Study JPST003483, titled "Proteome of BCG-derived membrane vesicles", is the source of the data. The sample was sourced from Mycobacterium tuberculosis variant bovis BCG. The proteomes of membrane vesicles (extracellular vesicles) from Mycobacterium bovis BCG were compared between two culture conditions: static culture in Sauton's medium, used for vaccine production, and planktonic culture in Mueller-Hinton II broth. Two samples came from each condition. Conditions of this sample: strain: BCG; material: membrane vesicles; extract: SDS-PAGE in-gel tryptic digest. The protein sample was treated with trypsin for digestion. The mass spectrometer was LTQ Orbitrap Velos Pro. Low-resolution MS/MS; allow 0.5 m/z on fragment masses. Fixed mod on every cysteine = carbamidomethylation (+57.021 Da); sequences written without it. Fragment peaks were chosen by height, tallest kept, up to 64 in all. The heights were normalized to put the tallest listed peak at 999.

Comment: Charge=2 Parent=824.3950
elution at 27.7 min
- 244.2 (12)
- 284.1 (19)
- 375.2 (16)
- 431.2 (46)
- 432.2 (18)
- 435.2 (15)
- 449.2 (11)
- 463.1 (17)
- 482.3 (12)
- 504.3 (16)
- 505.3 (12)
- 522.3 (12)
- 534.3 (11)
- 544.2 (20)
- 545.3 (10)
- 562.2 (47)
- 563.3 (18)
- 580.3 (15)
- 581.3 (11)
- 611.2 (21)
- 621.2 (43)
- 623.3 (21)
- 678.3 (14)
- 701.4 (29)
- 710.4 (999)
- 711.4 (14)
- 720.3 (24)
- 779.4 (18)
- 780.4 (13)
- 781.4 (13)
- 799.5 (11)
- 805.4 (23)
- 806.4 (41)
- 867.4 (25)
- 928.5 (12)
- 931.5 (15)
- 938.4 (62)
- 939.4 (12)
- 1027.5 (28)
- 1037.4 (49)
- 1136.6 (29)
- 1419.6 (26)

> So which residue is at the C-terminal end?
The residue is lysine (K).

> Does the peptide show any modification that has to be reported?
Yes, as follows: oxidation on M9.

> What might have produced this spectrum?
VEPGEVVAM[Oxidation]VGESGSGK
Est. probability: 99%
Alternative assignments: none found

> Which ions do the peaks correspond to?
710.4 (b(7) or y(15) 2+), 938.4 (y(10)), 1037.4 (y(11)), 621.2 (y(7)), 701.4 (y(15)-H2O 2+), 1136.6 (y(12)), 1027.5 (b(10)), 1419.6 (y(15)), 867.4 (y(9)), 720.3 (y(8)), 611.2 (b(6)), 435.2 (y(5)), 939.4 (y(10) M+1)

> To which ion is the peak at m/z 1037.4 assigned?
You are looking at y(11) at m/z 1037.4, which corresponds to the last 11 residues (VAMVGESGSGK), charge 1+.

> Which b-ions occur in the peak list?
b6 and b10.

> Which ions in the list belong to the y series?
y5, y7, y8, y9, y10, y11, y12 and y15.